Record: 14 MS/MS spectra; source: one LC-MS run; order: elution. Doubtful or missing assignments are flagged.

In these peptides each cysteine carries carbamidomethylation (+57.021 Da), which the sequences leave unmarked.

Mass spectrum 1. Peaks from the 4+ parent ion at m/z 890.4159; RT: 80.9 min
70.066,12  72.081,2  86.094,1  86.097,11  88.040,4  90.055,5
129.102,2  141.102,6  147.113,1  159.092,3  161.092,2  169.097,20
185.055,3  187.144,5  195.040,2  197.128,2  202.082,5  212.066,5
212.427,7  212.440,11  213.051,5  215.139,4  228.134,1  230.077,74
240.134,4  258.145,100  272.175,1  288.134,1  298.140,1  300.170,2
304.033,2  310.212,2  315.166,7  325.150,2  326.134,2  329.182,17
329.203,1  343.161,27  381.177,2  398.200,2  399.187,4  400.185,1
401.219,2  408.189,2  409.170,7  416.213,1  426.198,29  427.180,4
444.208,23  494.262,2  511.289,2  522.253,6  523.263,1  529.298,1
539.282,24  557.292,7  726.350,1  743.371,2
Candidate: DNLTLWTSDMNEPEKEEKPEETKQEEVAPAA [0.90]
Modifications: none | Calculated monoisotopic mass: 3557.6356 Da | Precursor error: -0.3 ppm | Order taken from the database: D1-N2, T7-V27
Assigned peaks: {"y3": 258.145, "b2": 230.077, "b4-H2O": 426.198, "b3": 343.161, "b5-H2O": 539.282, "b4": 444.208, "internal AP": 169.097, "y4": 329.182, "imm(P)": 70.066, "imm(L/I)": 86.097, "a3": 315.166, "b5": 557.292, "internal AP-CO": 141.102, "internal LT-CO": 187.144, "b2-H2O": 212.066, "y1": 90.055, "b2-NH3": 213.051, "a2": 202.082, "a1": 88.040, "internal LT": 215.139, "b4-NH3": 427.180, "y3-H2O": 240.134, "imm(W)": 159.092, "internal LT-H2O": 197.128, "b3-NH3": 326.134, "internal LW": 300.170, "b6": 743.371, "b3-H2O": 325.150, "y2": 161.092, "internal TLW": 401.219, "imm(V)": 72.081, "a5": 529.298, "a4": 416.213, "b6-NH3": 726.350, "internal WT": 288.134, "internal LW-CO": 272.175, "internal NL": 228.134}

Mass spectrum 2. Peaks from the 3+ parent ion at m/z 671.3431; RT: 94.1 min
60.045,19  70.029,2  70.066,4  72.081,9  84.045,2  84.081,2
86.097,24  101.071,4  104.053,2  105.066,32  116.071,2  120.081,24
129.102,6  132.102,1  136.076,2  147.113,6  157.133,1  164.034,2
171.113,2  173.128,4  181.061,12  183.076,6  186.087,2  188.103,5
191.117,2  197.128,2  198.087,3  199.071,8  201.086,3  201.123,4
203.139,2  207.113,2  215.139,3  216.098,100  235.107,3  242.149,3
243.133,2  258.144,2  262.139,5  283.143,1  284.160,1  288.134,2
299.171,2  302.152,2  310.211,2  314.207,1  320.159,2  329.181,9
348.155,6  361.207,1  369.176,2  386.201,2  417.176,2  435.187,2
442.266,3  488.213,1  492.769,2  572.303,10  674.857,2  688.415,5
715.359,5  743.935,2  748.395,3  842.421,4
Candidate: SQIGMFSFTGLKPEQVDK [0.99]
Modifications: none | Calculated monoisotopic mass: 2011.0085 Da | Precursor error: -0.5 ppm | Order taken from the database: S1-Q2, S7-K12, P13-Q15
Assigned peaks: {"b2": 216.098, "imm(L/I)": 86.097, "imm(F)": 120.081, "a1": 60.045, "b3": 329.181, "imm(V)": 72.081, "b2-NH3": 199.071, "y1-H2O": 129.102, "y1": 147.113, "y2": 262.139, "y6": 715.359, "a2": 188.103, "imm(P)": 70.066, "imm(Q)": 101.071, "y15 2+": 842.421, "internal FS": 235.107, "b2-H2O": 198.087, "internal QI": 242.149, "y13 2+": 748.395, "b4-NH3": 369.176, "b4": 386.201, "internal FS-CO": 207.113, "imm(K-NH3)": 84.081, "y12 2+": 674.857, "internal QIG": 299.171, "imm(M)": 104.053, "internal IGM": 302.152, "imm(E-H2O)": 84.045, "internal IG": 171.113, "y3": 361.207}

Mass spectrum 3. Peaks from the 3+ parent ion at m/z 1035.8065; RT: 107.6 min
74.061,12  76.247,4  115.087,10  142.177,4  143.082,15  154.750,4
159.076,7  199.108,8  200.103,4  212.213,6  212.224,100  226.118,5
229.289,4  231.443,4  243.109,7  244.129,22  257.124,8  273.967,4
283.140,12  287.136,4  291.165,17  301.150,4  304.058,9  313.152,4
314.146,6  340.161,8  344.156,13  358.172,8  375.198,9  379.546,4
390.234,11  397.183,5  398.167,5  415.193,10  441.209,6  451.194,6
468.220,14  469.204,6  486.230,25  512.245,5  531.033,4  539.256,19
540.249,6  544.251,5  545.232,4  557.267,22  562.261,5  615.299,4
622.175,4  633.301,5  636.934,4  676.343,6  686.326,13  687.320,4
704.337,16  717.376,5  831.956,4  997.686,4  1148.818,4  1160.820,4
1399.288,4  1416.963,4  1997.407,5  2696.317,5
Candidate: AATGGQAFPQAVFDHWEEMNSNPTEVGSK [0.90]
Modifications: none | Calculated monoisotopic mass: 3104.3934 Da | Precursor error: +1.4 ppm | Order taken from the database: P9-N22, P23-E25, G27-S28
Assigned peaks: {"b6": 486.230, "b7": 557.267, "b3": 244.129, "b7-H2O": 539.256, "y3": 291.165, "b8": 704.337, "b2": 143.082, "b6-H2O": 468.220, "internal TGGQ": 344.156, "b8-H2O": 686.326, "b4-H2O": 283.140, "y1 2+": 74.061, "y4": 390.234, "a2": 115.087, "b5-H2O": 340.161, "internal GQA": 257.124, "b5": 358.172, "internal PT": 199.108, "internal GGQ": 243.109, "internal TG": 159.076, "b6-NH3": 469.204, "a8": 676.343, "internal GGQA": 314.146, "b3-H2O": 226.118, "y7": 717.376, "b4": 301.150, "internal NPT": 313.152, "internal QA": 200.103, "internal ATGG": 287.136}

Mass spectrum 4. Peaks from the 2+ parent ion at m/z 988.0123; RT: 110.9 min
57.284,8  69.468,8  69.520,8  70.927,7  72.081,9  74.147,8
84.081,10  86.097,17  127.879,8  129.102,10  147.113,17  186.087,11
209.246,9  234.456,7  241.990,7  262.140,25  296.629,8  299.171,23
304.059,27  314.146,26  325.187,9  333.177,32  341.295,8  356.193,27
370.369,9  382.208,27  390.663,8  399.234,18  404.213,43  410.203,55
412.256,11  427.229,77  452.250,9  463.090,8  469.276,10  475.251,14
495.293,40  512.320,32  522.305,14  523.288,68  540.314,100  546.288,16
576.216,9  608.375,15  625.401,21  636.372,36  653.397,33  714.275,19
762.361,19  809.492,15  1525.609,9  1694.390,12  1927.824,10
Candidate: LGANAILGVSM(ox)AVSEAAAADK [0.99]
Modifications: oxidation on M11 | Calculated monoisotopic mass: 1974.0092 Da | Precursor error: +0.4 ppm | Order taken from the database: L1-N4, G8-V9, S10-V13, S14-E15
Assigned peaks: {"b6": 540.314, "b5": 427.229, "b6-NH3": 523.288, "b5-NH3": 410.203, "y4": 404.213, "b7-NH3": 636.372, "b7": 653.397, "y3": 333.177, "a6": 512.320, "b4": 356.193, "internal GANA": 314.146, "y2": 262.140, "internal NAI": 299.171, "a7": 625.401, "y8": 762.361, "a5": 399.234, "imm(L/I)": 86.097, "y1": 147.113, "y6": 546.288, "b9": 809.492, "y5": 475.251, "b6-H2O": 522.305, "internal AN": 186.087, "internal NAIL": 412.256, "y1-H2O": 129.102, "imm(K-NH3)": 84.081, "imm(V)": 72.081}

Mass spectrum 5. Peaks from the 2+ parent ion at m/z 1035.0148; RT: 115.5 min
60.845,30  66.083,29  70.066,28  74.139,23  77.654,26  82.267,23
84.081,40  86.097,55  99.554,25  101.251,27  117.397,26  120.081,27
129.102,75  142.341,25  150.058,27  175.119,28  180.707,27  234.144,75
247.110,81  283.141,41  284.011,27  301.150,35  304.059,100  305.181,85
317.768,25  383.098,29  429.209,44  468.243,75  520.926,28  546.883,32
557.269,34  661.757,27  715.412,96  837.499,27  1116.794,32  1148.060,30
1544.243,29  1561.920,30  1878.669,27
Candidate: GDKQQFIDDLEQALYASK [0.90]
Modifications: none | Calculated monoisotopic mass: 2068.0113 Da | Precursor error: +1.8 ppm | Order taken from the database: G1-K3, F6-L14, S17-K18
Assigned peaks: {"y3": 305.181, "y2": 234.144, "y1-H2O": 129.102, "y4": 468.243, "imm(L/I)": 86.097, "b4": 429.209, "b3-H2O": 283.141, "imm(K-NH3)": 84.081, "b3": 301.150, "b5": 557.269, "imm(F)": 120.081}

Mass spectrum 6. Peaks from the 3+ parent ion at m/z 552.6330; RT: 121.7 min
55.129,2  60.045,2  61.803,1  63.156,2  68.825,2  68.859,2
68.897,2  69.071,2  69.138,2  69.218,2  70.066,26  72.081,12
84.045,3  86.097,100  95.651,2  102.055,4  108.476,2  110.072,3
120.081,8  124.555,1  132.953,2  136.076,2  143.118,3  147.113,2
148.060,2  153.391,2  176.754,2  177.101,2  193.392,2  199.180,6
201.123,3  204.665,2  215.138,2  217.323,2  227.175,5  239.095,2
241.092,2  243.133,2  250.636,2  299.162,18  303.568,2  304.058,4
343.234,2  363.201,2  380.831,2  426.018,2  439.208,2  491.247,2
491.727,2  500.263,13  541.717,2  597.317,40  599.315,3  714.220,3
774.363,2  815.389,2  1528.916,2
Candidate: LLGEFELSGIPPMPR [0.60]
Assigned peaks: {"imm(L/I)": 86.097, "y5": 597.317, "imm(P)": 70.066, "y5 2+": 299.162, "y4": 500.263, "imm(F)": 120.081, "a2": 199.180, "b2": 227.175, "imm(E)": 102.055, "internal LS": 201.123, "imm(E-H2O)": 84.045, "internal EL-CO": 215.138, "internal EL": 243.133, "y4 2+": 250.636, "imm(S)": 60.045}

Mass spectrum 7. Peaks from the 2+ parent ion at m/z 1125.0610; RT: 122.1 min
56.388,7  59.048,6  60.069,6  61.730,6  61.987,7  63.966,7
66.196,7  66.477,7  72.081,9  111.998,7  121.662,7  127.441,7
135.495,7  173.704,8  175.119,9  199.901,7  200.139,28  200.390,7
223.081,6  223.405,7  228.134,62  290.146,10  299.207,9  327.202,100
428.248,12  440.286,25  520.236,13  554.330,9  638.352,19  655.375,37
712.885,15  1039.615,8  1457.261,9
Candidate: NIVLNTPFLSSPMDTVTEDR [0.90]
Modifications: none | Calculated monoisotopic mass: 2248.1045 Da | Precursor error: +1.3 ppm | Order taken from the database: N1-I2, P7-V16, T17-E18
Assigned peaks: {"b3": 327.202, "b2": 228.134, "b6": 655.375, "a2": 200.139, "b4": 440.286, "b6-NH3": 638.352, "y4": 520.236, "internal VLNT": 428.248, "y2": 290.146, "a3": 299.207, "y1": 175.119, "imm(V)": 72.081, "b5": 554.330}

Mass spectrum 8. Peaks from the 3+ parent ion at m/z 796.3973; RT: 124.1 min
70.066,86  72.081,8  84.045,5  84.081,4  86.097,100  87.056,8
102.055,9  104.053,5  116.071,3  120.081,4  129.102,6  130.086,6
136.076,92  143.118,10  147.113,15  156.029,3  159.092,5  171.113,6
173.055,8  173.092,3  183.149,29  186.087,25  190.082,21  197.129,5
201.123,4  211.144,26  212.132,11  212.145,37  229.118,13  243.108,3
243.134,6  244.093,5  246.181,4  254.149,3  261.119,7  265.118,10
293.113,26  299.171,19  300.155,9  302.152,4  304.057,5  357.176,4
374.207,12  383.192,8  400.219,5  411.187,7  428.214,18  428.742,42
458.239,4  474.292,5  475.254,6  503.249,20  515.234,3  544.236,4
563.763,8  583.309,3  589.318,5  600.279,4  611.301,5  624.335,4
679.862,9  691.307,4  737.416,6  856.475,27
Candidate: IDAWNSDNLPIYEPGLDEVVK [0.90]
Modifications: none | Calculated monoisotopic mass: 2386.1693 Da | Precursor error: +0.3 ppm | Order taken from the database: I1-D2, W4-N5, S6-L9, P10-E13, P14-L16, E18-V19
Assigned peaks: {"imm(L/I)": 86.097, "imm(Y)": 136.076, "imm(P)": 70.066, "y8 2+": 428.742, "internal LP-CO": 183.149, "y8": 856.475, "internal LP": 211.144, "internal YE": 293.113, "internal PIYE": 503.249, "y1": 147.113, "b2": 229.118, "internal PIY": 374.207, "internal YE-CO": 265.118, "internal GL-CO": 143.118, "y12 2+": 679.862, "imm(E)": 102.055, "b3": 300.155, "imm(V)": 72.081, "internal PGLD": 383.192, "imm(N)": 87.056, "internal GL": 171.113, "y1-H2O": 129.102, "y1-NH3": 130.086, "imm(W)": 159.092, "y5": 589.318, "y4": 474.292, "internal PGLDEV": 611.301, "imm(E-H2O)": 84.045, "y2": 246.181, "a2": 201.123, "imm(K-NH3)": 84.081, "b5": 600.279}

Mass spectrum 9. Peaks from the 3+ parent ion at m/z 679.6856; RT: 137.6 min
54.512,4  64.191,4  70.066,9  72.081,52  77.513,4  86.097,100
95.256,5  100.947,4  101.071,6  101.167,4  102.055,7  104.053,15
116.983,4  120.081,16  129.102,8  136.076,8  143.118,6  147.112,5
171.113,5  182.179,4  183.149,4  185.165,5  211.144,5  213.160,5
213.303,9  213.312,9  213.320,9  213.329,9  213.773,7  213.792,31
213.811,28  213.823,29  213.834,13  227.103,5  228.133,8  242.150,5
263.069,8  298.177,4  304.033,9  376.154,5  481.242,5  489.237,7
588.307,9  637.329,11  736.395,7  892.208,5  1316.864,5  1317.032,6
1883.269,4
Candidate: DM(ox)IIVPEMIGSVVGVYNGK [0.90]
Modifications: oxidation on M2 | Calculated monoisotopic mass: 2036.0322 Da | Precursor error: +1.3 ppm | Order taken from the database: D1-M2, P6-V12, G14-V15, Y16-G18
Assigned peaks: {"imm(L/I)": 86.097, "imm(V)": 72.081, "imm(M)": 104.053, "y6": 637.329, "imm(P)": 70.066, "b5": 588.307, "imm(Y)": 136.076, "b2": 263.069, "y1-H2O": 129.102, "imm(E)": 102.055, "y7": 736.395, "b4": 489.237, "internal IG-CO": 143.118, "internal IV-CO": 185.165, "internal IG": 171.113, "y1": 147.112, "b3": 376.154, "internal IV": 213.160, "y4": 481.242, "internal PE": 227.103}

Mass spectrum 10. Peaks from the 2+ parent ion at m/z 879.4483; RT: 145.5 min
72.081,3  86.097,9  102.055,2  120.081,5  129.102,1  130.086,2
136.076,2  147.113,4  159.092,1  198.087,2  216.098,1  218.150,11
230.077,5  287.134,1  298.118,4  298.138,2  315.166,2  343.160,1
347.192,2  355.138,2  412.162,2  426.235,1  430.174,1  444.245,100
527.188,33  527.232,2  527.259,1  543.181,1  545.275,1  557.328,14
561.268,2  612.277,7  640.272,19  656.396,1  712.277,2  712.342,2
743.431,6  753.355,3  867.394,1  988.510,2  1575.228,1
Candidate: QWGGDIINMSVIPEAK [0.99]
Modifications: none | Calculated monoisotopic mass: 1756.8818 Da | Precursor error: +0.1 ppm | Order taken from the database: Q1-I7, N8-M9
Assigned peaks: {"y4": 444.245, "b5-NH3": 527.188, "b6-NH3": 640.272, "y5": 557.328, "y2": 218.150, "imm(L/I)": 86.097, "y7": 743.431, "internal GGD": 230.077, "y1": 147.113, "b2-NH3": 298.118, "b7-NH3": 753.355, "imm(V)": 72.081, "y3": 347.192, "imm(E)": 102.055, "b3-NH3": 355.138, "y9": 988.510, "internal PEA": 298.138, "b4-NH3": 412.162, "y1-NH3": 130.086, "y4-H2O": 426.235, "y6": 656.396, "internal GGDI": 343.160, "imm(W)": 159.092, "y1-H2O": 129.102, "b8-NH3": 867.394}

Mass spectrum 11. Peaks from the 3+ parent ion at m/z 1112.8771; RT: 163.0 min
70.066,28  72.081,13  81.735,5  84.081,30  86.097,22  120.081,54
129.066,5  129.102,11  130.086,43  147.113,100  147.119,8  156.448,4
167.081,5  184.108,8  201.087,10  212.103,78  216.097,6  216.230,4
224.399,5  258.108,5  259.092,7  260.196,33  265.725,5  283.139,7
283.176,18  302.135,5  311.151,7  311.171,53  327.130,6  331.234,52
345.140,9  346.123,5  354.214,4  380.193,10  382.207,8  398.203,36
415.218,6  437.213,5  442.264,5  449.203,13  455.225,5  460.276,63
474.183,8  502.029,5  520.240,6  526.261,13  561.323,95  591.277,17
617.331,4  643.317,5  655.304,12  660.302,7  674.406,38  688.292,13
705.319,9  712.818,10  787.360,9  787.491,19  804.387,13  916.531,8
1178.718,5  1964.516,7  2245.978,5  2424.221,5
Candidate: YGIDAANVGDEGGFAPNVSGAEESLELLTEAIK [0.90]
Modifications: none | Calculated monoisotopic mass: 3335.6045 Da | Precursor error: +1.5 ppm | Order taken from the database: Y1-D4, G9-L25
Assigned peaks: {"y1": 147.113, "y5": 561.323, "internal PN": 212.103, "y4": 460.276, "imm(F)": 120.081, "internal PNV": 311.171, "y3": 331.234, "y1-NH3": 130.086, "y6": 674.406, "internal PNVS": 398.203, "y2": 260.196, "imm(K-NH3)": 84.081, "imm(P)": 70.066, "imm(L/I)": 86.097, "y7": 787.491, "b6": 591.277, "b8": 804.387, "internal PNVSGA": 526.261, "imm(V)": 72.081, "b7-NH3": 688.292, "b4": 449.203, "y1-H2O": 129.102, "internal AE": 201.087, "b8-NH3": 787.360, "internal SGAE": 345.140, "b7": 705.319, "internal PN-CO": 184.108, "internal APNV": 382.207, "y8": 916.531, "internal APN": 283.139, "internal EE": 259.092, "b5": 520.240, "internal SGA": 216.097, "internal LTEA": 415.218, "internal DAA": 258.108, "internal TEA": 302.135, "internal EES": 346.123, "internal PNVSG": 455.225, "internal GA": 129.066, "y4-H2O": 442.264}

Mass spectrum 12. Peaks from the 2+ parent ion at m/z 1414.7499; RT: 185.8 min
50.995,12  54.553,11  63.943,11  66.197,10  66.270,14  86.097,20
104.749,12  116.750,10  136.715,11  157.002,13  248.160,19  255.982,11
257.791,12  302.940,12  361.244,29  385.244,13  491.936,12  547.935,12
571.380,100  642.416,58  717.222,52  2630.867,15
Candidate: GTIIMNLLSDAAQSQTWNEIAPLITK [0.60]
Assigned peaks: {"y5": 571.380, "y6": 642.416, "y3": 361.244, "imm(L/I)": 86.097, "y2": 248.160, "b4": 385.244}

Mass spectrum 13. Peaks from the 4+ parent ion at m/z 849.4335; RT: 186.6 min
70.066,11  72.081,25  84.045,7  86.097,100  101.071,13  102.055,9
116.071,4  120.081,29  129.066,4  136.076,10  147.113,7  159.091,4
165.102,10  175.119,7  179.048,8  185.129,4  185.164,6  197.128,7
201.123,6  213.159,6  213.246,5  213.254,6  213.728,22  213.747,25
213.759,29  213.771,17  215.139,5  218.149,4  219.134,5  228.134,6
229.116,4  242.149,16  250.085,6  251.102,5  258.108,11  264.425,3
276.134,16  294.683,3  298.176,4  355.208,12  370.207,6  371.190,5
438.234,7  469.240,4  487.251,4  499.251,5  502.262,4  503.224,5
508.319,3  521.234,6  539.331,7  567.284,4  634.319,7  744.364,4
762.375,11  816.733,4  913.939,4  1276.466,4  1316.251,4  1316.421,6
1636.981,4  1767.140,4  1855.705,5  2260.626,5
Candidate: FQSSAIGALQEASEAYLVSLFEDTNLAAIHAK [0.90]
Modifications: none | Calculated monoisotopic mass: 3393.7093 Da | Precursor error: -1.3 ppm | Order taken from the database: F1-Q2, S3-A5, G7-A8, L9-A27, A28-I29
Assigned peaks: {"imm(L/I)": 86.097, "imm(F)": 120.081, "imm(V)": 72.081, "b2": 276.134, "internal LQ": 242.149, "imm(Q)": 101.071, "y3": 355.208, "internal QE": 258.108, "b8": 762.375, "imm(Y)": 136.076, "imm(E)": 102.055, "imm(E-H2O)": 84.045, "b6": 634.319, "y1": 147.113, "y5": 539.331, "b5": 521.234, "internal GALQ": 370.207, "internal LV": 213.159, "internal LV-CO": 185.164, "y2-NH3": 201.123, "internal NL": 228.134, "b5-H2O": 503.224, "internal LQE": 371.190, "b8-H2O": 744.364, "internal AI": 185.129, "internal GA": 129.066, "y2": 218.149}

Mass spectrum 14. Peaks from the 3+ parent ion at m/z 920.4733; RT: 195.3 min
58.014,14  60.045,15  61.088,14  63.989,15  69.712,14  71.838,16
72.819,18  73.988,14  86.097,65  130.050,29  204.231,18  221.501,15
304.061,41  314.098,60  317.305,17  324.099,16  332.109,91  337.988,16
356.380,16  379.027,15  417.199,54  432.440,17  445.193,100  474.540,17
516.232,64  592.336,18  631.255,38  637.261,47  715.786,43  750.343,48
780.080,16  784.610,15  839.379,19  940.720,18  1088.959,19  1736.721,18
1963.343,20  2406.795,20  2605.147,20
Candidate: (ac)-SSDLADVGLIGLAVMGQNLILNM(ox)NDK [0.90]
Modifications: acetylation on the N-terminus and oxidation on M23 | Calculated monoisotopic mass: 2758.3881 Da | Precursor error: +3.6 ppm | Order taken from the database: S2-D3, V7-I20, N22-K26
Assigned peaks: {"b4": 445.193, "b3": 332.109, "imm(L/I)": 86.097, "b5": 516.232, "b3-H2O": 314.098, "a4": 417.199, "y6": 750.343, "y5": 637.261, "b6": 631.255, "b1": 130.050, "imm(S)": 60.045}

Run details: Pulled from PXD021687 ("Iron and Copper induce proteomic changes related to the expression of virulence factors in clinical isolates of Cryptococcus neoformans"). Taxonomy: Cryptococcus neoformans VNI. Experimental condition: strain: clinical isolate 2807 (VNI); material: cytoplasmic protein extract of yeast cells; medium: minimal medium. For digestion, trypsin was used. Instrument: Q Exactive HF.